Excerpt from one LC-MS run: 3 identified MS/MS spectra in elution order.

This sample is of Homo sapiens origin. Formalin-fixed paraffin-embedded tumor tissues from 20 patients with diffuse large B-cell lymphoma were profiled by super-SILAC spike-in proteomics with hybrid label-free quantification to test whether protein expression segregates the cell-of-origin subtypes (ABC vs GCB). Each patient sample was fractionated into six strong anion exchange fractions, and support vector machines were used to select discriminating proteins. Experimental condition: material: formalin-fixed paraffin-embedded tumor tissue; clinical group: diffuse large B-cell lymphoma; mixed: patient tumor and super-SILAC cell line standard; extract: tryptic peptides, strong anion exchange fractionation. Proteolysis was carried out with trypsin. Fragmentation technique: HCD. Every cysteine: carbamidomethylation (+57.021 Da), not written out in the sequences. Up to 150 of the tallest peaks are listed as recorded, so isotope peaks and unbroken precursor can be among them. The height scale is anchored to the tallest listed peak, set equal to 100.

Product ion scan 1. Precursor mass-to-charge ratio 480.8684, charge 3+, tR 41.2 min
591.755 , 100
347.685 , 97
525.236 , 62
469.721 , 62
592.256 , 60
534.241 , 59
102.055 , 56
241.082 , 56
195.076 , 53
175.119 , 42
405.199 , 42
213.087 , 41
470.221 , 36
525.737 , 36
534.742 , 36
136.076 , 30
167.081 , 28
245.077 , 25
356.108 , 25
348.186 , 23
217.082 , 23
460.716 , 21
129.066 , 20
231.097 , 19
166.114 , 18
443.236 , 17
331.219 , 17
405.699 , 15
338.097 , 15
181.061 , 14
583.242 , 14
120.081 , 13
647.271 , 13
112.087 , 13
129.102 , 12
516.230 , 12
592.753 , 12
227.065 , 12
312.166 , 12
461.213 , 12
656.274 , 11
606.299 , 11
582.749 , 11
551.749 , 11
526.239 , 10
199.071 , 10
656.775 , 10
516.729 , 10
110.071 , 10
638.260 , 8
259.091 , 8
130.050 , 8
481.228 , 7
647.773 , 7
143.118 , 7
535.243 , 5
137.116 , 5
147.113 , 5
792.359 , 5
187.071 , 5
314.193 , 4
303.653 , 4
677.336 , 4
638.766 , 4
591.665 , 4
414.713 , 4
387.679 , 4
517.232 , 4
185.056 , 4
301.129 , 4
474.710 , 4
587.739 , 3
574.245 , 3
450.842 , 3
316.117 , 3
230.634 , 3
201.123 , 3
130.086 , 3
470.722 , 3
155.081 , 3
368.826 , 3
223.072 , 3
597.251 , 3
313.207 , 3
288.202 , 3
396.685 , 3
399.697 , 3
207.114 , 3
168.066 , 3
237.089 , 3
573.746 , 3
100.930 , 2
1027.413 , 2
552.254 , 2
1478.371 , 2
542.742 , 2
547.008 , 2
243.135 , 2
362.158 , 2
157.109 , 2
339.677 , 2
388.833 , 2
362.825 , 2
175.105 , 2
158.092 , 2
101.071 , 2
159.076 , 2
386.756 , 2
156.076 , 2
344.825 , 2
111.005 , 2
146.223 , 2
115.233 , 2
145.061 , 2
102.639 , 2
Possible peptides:
1) EEDEEDAYERR (99%)
Mods: none | Bond coverage: 10 of 10
Fragment matches:
- y1, 175.12
- y2, 331.22
- y2^2+, 166.11
- y3^2+, 230.63
- y4^2+, 312.17
- y5^2+, 347.69
- y6^2+, 405.20
- y7^2+, 469.72
- y8^2+, 534.24
- y9^2+, 591.76
- y10^2+, 656.27
- b2, 259.09
- y1-H2O, 157.11
- y1-NH3, 158.09
- y2-H2O, 313.21
- y2-NH3, 314.19
- y3-NH3, 443.24
- y4-NH3, 606.30
- y4-NH3^2+, 303.65
- y5-NH3, 677.34
- y6-NH3, 792.36
- y6-NH3^2+, 396.69
- y7-H2O^2+, 460.72
- y8-H2O^2+, 525.24
- y9-H2O^2+, 582.75
- y9-NH3^2+, 583.24
- y10-H2O^2+, 647.27
- b2-H2O, 241.08
- b3-H2O, 356.11
- a1, 102.06
- a2, 231.10
- int DA-CO, 159.08
- int DA, 187.07
- int ED-CO, 217.08
- int ED-H2O, 227.07
- int ED, 245.08
- imm. R-NH3, 112.09
- imm. Y, 136.08
- y5^2+ isotope, 348.19
- y6^2+ isotope, 405.70
- y7^2+ isotope, 470.22
- y7^2+ 2nd isotope, 470.72
- y8-H2O^2+ isotope, 525.74
- y8-H2O^2+ 2nd isotope, 526.24
- y8^2+ isotope, 534.74
- y8^2+ 2nd isotope, 535.24
- y9^2+ isotope, 592.26
- y9^2+ 2nd isotope, 592.75
- y10-H2O^2+ isotope, 647.77
- y10^2+ isotope, 656.78

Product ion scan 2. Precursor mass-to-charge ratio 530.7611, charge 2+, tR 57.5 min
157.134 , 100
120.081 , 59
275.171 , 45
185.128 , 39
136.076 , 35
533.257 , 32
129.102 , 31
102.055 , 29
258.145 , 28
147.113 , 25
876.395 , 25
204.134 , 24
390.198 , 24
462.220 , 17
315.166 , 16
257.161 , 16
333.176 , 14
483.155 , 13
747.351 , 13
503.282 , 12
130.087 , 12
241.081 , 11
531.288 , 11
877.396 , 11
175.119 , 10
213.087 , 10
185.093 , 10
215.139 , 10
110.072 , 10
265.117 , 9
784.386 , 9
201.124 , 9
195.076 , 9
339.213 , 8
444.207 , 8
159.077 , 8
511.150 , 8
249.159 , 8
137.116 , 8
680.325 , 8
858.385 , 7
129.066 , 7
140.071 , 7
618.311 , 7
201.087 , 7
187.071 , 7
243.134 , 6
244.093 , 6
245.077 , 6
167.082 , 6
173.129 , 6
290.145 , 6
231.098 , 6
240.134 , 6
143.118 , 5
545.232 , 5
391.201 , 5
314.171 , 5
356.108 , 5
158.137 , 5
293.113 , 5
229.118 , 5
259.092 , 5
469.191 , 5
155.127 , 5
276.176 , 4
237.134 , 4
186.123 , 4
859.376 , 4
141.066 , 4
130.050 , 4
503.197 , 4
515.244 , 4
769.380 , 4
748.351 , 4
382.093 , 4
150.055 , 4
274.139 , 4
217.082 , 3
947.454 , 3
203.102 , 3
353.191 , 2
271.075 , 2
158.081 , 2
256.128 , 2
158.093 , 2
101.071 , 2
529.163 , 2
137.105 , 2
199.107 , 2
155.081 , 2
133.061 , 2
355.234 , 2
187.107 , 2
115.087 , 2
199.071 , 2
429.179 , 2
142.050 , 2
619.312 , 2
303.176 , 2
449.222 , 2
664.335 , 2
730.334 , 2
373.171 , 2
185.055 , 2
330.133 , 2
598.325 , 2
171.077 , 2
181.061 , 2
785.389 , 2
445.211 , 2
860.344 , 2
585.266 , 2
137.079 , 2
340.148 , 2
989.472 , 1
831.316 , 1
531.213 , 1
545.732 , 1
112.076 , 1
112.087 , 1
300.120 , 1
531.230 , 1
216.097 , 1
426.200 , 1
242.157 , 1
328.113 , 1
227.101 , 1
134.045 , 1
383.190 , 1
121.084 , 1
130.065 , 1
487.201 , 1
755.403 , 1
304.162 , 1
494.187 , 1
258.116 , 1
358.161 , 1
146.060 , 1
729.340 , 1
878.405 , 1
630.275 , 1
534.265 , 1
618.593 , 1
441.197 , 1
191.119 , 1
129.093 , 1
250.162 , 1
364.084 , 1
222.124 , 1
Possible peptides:
1) ALEEDLN[Deamidated]QK (99%)
Mods: deamidation on N7 | Bond coverage: 8 of 8
Fragment matches:
- y1, 147.11
- y2, 275.17
- y3, 390.20
- y4, 503.28
- y5, 618.31
- y6, 747.35
- y7, 876.40
- y8, 989.47
- b2, 185.13
- b3, 314.17
- y1-H2O, 129.10
- y1-NH3, 130.09
- y2-H2O, 257.16
- y2-NH3, 258.15
- y3-NH3, 373.17
- y6-H2O, 729.34
- y7-H2O, 858.39
- a2, 157.13
- int EDL-H2O, 340.15
- int EDL, 358.16
- int LEED, 487.20
- imm. Q, 101.07
- imm. E, 102.06
- a2 isotope, 158.14
- y2 isotope, 276.18
- y3 isotope, 391.20
- y5 isotope, 619.31
- y6 isotope, 748.35
- y7 isotope, 877.40
- y7 2nd isotope, 878.41

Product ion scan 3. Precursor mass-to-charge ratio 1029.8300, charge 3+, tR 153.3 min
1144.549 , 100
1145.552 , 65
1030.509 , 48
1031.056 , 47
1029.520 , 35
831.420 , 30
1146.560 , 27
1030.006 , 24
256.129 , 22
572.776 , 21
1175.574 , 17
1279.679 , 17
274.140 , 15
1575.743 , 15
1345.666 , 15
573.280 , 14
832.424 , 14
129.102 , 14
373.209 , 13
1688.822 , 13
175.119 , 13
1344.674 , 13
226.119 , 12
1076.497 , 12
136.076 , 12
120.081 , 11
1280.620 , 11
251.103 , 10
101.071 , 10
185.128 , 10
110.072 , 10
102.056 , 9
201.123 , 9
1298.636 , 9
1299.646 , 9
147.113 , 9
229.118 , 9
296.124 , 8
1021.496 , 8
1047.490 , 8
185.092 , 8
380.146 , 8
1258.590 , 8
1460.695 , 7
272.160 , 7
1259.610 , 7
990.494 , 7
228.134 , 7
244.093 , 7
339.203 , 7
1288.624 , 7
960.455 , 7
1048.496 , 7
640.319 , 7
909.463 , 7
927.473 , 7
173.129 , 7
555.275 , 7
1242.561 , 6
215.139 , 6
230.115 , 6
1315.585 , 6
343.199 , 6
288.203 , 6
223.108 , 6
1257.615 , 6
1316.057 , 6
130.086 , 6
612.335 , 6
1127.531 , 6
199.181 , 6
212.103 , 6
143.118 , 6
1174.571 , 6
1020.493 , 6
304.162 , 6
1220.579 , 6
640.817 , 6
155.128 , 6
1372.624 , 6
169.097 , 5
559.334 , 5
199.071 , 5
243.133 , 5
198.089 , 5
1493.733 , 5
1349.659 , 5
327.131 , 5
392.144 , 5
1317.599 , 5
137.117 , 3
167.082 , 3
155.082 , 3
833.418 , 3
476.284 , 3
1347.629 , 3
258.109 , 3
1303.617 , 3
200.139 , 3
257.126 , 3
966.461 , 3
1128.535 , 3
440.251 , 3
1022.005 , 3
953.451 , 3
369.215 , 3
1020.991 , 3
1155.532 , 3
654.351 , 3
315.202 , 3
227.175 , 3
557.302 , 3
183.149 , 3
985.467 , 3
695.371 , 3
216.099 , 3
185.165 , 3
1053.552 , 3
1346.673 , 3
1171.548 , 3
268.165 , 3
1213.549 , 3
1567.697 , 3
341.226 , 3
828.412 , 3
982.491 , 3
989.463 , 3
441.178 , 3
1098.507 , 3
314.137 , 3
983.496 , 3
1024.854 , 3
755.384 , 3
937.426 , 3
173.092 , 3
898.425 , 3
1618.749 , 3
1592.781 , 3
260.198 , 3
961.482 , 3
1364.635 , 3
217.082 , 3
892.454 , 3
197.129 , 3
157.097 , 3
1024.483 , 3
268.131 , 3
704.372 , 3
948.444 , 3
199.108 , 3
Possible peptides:
1) ATTPQLTDVSEDLDQQSLPSEPEETLSR picked at isotope +1 (90%)
Mods: none | Bond coverage: 14 of 27
Fragment matches:
- y1, 175.12
- y4, 476.28
- y7, 831.42
- y8, 960.46
- y9, 1047.49
- y10, 1144.55
- y10^2+, 572.78
- y11, 1257.62
- y12, 1344.67
- b2, 173.09
- b3, 274.14
- b6, 612.34
- b8, 828.41
- b9, 927.47
- b12, 1258.59
- y10-NH3, 1127.53
- y24-H2O^2+, 1349.66
- b2-H2O, 155.08
- b3-H2O, 256.13
- b7-H2O, 695.37
- b9-H2O, 909.46
- int PSE-H2O, 296.12
- int PSE, 314.14
- int PQL, 339.20
- int QLT, 343.20
- int TPQL, 440.25
- int PQLTD, 555.28
- imm. Q, 101.07
- imm. E, 102.06
- y10^2+ isotope, 573.28
- y7 isotope, 832.42
- y9 isotope, 1048.50
- y10-NH3 isotope, 1128.54
- y10 isotope, 1145.55
- y10 2nd isotope, 1146.56
- y12 isotope, 1345.67
- y12 2nd isotope, 1346.67